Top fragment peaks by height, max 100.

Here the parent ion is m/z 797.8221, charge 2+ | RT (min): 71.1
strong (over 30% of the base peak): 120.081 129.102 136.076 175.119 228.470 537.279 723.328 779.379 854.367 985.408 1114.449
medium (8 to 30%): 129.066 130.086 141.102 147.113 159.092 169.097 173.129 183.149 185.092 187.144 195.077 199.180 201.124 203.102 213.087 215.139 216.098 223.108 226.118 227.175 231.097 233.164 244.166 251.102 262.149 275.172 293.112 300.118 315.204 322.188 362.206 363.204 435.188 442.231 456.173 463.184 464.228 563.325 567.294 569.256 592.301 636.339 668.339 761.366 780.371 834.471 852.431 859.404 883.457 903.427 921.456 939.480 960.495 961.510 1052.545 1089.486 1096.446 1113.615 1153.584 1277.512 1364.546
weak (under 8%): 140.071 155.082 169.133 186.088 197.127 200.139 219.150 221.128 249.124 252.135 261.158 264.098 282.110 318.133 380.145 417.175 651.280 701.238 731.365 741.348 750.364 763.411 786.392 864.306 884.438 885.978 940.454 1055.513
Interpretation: ETSYEMMMQCVSR
Match confidence: very strong
Could also be: -
Modified residues: none | Formula: C63H103N17O23S4 | Calculated mass: 1593.6296 Da | Precursor mass error: +0.1 ppm | Share of listed intensity explained: 32% | Cleavages seen: 9 of 12 | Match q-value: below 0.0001 | Protein match: Mitochondrial carrier homolog 1 (MTCH1, Q9NZJ7) | Position in protein: 197-209 | Observed mass: 1593.630 Da | Order not fixed by the main ion series: E1-T2, M8-Q9, C10-V11
Peak identities:
136.076 → imm Y
985.408 → y8
1114.449 → y9
854.367 → y7
723.328 → y6
175.119 → y1
1364.546 → y11
213.087 → b2-H2O
1277.512 → y10
300.118 → b3-H2O
464.228 → y4
203.102 → a2
1096.446 → y9-H2O
231.097 → b2
463.184 → b4-H2O
262.149 → y2
318.133 → b3
380.145 → int SYE

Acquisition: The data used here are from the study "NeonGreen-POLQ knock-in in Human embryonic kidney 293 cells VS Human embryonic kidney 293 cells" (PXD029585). Sample source (organism): Homo sapiens. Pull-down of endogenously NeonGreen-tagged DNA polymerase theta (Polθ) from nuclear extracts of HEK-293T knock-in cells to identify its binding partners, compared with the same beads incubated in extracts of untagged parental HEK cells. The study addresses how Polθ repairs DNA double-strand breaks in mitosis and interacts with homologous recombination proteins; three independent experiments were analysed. Sample details: strain: HEK-293T; material: nuclear extract; extract: mNeonGreen-Trap immunoprecipitation. Proteins were proteolysed with trypsin. These are HCD spectra acquired on Orbitrap Exploris 480.